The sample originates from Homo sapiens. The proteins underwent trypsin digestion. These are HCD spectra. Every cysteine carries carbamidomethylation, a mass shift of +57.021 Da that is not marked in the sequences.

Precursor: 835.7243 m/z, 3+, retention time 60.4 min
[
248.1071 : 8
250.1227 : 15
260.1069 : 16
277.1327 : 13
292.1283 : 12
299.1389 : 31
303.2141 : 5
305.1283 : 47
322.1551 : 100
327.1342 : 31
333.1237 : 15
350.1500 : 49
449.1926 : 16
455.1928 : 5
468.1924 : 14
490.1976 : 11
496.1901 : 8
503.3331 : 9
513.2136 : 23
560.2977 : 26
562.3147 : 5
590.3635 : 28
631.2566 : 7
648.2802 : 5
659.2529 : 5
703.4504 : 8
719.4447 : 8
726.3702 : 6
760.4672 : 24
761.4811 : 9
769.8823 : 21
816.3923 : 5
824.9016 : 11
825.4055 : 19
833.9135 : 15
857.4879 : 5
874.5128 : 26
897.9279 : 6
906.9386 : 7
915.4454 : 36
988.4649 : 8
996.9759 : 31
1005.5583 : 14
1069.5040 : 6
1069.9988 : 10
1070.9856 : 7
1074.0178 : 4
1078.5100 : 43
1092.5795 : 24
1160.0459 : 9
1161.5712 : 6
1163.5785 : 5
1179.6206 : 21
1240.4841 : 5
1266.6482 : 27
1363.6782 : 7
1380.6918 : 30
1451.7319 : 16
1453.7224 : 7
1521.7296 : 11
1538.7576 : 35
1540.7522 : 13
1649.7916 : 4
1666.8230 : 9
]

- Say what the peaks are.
  303.2141 y2, 503.3331 y4, 590.3635 y5, 703.4504 y6, 760.4672 y7, 874.5128 y8, 1005.5583 y9, 1092.5795 y10, 1179.6206 y11, 1266.6482 y12, 1380.6918 y13, 1451.7319 y14, 726.3702 y14++, 1538.7576 y15, 769.8823 y15++, 1666.8230 y16, 833.9135 y16++, 915.4454 y17++, 996.9759 y18++, 1078.5100 y19++, 1160.0459 y20++, 350.1500 b2, 513.2136 b3, 857.4879 y8-NH3, 1363.6782 y13-NH3, 1521.7296 y15-NH3, 1649.7916 y16-NH3, 824.9016 y16-H2O++, 825.4055 y16-NH3++, 906.9386 y17-NH3++, 988.4649 y18-NH3++, 1069.5040 y19-H2O++, 1069.9988 y19-NH3++, 322.1551 a2, 292.1283 YQ internal, 299.1389 YY-CO internal, 327.1342 YY internal, 333.1237 SMN internal, 455.1928 YYQ internal, 490.1976 YYY internal

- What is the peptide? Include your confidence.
  WYYYYQSANSSSMNGLSSLRK
Reliability: 0.99
Other contenders: nothing close

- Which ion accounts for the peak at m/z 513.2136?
  m/z 513.2136 is b3: the first 3 residues (WYY), charge 1+.

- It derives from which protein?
  Zinc fingers and homeoboxes protein 1 (ZHX1, Q9UKY1), residues 722 to 742.